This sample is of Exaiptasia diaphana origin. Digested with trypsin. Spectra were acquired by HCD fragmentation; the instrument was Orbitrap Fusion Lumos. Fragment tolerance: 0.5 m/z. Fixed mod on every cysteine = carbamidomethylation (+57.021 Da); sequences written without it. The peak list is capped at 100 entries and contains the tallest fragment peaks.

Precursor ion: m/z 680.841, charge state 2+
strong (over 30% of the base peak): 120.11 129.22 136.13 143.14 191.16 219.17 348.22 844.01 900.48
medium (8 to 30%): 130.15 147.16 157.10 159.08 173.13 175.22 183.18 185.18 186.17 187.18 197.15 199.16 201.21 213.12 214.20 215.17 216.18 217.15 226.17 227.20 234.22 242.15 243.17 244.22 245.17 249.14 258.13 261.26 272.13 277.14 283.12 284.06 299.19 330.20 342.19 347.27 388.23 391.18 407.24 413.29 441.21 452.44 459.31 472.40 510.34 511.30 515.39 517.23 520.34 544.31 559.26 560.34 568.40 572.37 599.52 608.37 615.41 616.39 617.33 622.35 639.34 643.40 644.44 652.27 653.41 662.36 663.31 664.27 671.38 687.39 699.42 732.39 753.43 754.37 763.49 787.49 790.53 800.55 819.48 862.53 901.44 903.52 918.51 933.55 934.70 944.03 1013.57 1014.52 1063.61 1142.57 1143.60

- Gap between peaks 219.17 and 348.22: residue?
  Subtraction gives 129.05, which matches the residue mass of glutamate (E) (129.04).

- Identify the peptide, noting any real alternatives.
  AFEIFNEYLSK [confident, 99%]

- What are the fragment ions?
  - y1, 147.16
- y2, 234.22
- y3, 347.27
- y4, 510.34
- y5, 639.34
- y6, 753.43
- y7, 900.48
- y8, 1013.57
- y9, 1142.57
- b2, 219.17
- b3, 348.22
- b5, 608.37
- y1-H2O, 129.22
- y2-NH3, 217.15
- y5-NH3, 622.35
- b2-H2O, 201.21
- a2, 191.16
- b3-H2O or y3-NH3, 330.20
- imm. F, 120.11
- imm. Y, 136.13
- y7 isotope, 901.44
- y9 isotope, 1143.60

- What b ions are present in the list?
  b2, b3 and b5.